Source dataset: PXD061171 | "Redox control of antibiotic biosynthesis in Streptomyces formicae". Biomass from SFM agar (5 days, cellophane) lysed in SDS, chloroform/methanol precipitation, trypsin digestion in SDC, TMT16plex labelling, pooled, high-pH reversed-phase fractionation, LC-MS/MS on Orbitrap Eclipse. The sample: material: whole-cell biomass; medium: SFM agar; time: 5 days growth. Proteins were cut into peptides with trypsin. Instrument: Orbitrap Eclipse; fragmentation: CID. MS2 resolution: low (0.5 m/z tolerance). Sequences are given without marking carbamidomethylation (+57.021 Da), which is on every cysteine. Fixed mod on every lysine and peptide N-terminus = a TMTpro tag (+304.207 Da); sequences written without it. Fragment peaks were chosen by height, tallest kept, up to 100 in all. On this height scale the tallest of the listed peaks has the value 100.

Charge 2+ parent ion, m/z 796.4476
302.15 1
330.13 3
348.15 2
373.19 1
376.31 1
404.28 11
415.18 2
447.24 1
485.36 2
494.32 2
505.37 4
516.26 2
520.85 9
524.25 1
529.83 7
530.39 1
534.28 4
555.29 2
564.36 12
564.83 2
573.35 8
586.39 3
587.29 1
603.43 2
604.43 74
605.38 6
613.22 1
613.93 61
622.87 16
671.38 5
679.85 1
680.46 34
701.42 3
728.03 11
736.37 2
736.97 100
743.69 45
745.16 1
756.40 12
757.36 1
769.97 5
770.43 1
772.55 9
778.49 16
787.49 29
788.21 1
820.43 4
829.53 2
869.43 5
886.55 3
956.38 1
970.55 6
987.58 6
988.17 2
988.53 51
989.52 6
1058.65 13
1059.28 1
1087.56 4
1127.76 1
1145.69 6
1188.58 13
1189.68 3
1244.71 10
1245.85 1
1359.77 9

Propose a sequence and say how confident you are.
VTVPAGGTASVDLT
Est. probability: 99%
Alternative assignments: none

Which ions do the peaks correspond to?
* 330.13 = y3-18
* 404.28 = b1
* 447.24 = y4
* 505.37 = b2
* 534.28 = y5
* 586.39 = b3-18
* 604.43 = b3
* 605.38 = y6
* 701.42 = b4
* 772.55 = b5
* 787.49 = prec-18(2+)
* 820.43 = y9
* 829.53 = b6
* 886.55 = b7
* 970.55 = y11-18
* 987.58 = b8
* 988.53 = y11
* 989.52 = y11 iso1
* 1058.65 = b9
* 1087.56 = y12
* 1145.69 = b10
* 1188.58 = y13
* 1189.68 = y13 iso1
* 1244.71 = b11
* 1245.85 = b11 iso1
* 1359.77 = b12

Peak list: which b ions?
b1, b2, b3, b4, b5, b6, b7, b8, b9, b10, b11 and b12.

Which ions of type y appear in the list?
y4, y5, y6, y9, y11, y12 and y13.

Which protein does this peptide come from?
Peptidase S8/S53 domain-containing protein (KY5_3092, A0A291Q8I4), residues 574 to 587; number of other genes with the same peptide: 1.